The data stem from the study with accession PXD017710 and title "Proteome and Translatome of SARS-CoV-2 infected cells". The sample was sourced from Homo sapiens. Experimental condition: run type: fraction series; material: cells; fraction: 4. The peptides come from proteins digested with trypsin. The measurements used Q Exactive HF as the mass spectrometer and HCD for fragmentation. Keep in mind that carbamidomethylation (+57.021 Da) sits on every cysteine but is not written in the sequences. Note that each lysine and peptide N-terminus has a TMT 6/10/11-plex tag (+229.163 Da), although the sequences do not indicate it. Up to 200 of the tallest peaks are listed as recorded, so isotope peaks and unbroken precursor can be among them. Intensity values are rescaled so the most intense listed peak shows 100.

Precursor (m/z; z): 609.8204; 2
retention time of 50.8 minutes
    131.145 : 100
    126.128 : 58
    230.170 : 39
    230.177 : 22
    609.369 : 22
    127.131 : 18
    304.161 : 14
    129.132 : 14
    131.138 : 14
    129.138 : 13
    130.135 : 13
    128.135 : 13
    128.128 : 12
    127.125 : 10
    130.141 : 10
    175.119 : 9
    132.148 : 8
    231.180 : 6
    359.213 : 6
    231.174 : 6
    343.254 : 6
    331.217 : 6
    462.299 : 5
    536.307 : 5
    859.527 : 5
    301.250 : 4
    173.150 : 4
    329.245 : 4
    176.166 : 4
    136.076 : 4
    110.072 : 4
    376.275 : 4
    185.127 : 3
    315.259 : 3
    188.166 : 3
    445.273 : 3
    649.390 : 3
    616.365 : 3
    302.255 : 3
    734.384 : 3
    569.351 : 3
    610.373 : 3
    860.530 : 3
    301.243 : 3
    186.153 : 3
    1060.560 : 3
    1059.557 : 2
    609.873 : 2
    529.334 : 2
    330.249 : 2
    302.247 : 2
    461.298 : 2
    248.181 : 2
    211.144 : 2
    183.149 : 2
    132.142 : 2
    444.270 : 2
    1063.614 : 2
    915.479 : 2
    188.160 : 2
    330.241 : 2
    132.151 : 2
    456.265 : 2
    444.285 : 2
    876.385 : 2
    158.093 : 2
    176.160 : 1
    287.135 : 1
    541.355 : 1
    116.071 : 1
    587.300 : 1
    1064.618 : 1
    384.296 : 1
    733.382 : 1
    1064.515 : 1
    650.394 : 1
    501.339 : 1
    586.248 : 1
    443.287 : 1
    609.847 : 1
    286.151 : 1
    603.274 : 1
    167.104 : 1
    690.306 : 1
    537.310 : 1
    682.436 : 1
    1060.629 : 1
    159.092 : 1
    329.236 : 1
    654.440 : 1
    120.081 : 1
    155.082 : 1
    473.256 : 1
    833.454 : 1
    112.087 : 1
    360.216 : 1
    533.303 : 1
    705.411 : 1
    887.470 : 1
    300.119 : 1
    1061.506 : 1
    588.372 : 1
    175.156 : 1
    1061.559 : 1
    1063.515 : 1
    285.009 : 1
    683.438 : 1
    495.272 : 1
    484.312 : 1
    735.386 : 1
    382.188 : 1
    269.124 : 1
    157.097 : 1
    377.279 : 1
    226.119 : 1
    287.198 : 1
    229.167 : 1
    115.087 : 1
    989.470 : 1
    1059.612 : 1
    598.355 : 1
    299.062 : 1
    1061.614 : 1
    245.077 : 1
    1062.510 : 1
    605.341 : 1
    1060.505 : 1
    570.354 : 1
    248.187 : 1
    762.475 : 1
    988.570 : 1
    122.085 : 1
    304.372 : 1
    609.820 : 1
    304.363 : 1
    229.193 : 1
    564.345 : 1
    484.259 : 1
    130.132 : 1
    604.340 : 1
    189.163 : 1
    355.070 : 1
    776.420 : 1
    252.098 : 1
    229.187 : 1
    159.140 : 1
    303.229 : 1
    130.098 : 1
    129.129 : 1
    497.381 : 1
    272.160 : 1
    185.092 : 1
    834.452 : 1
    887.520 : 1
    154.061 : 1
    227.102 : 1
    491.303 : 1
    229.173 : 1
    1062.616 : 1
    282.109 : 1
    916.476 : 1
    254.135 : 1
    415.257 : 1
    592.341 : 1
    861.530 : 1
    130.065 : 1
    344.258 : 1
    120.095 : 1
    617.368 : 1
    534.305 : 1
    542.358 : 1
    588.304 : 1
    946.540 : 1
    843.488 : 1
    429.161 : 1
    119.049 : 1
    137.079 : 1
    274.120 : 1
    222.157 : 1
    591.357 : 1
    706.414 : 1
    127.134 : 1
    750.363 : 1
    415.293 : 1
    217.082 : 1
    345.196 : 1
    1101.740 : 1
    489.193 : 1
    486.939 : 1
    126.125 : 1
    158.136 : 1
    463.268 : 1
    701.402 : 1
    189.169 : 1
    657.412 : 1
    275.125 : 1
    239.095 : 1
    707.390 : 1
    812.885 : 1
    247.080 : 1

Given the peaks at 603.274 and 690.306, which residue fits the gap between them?
The gap is 87.032, which matches serine (S), residue mass 87.032.

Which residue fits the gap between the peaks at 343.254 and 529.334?
The match is tryptophan (W): gap 186.080, residue mass 186.079.

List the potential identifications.
LWSPSDER (95%)

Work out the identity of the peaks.
y1 = 175.119; y2 = 304.161; y5 = 603.274; y6 = 690.306; y7 = 876.385; b1 = 343.254; b2 = 529.334; b3 = 616.365; b6 = 915.479; y1-NH3 = 158.093; y2-H2O = 286.151; y2-NH3 = 287.135; y4-NH3 = 489.193; y5-NH3 = 586.248; b3-H2O = 598.355; a1 = 315.259; a2 = 501.339; a3 = 588.372; prec++ = 609.820; int PSD-H2O = 282.109; int PSD = 300.119; int PSDE = 429.161; immonium R-NH3 = 112.087; immonium W = 159.092; intact tag = 230.170; reporter = 126.125; reporter = 126.128; reporter = 127.125; reporter = 127.131; reporter = 127.134; reporter = 128.128; reporter = 128.135; reporter = 129.129; reporter = 129.132; reporter = 129.138; reporter = 130.132; reporter = 130.135; reporter = 130.141; reporter = 131.138; reporter = 131.145; reporter isotope = 132.142; reporter isotope = 132.148; intact tag isotope = 231.174; b1 isotope = 344.258; b3 isotope = 617.368; b6 isotope = 916.476

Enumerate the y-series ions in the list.
y1, y2, y5, y6 and y7.

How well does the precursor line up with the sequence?
That is an error of +1.6 ppm, since the calculated m/z is 609.8194.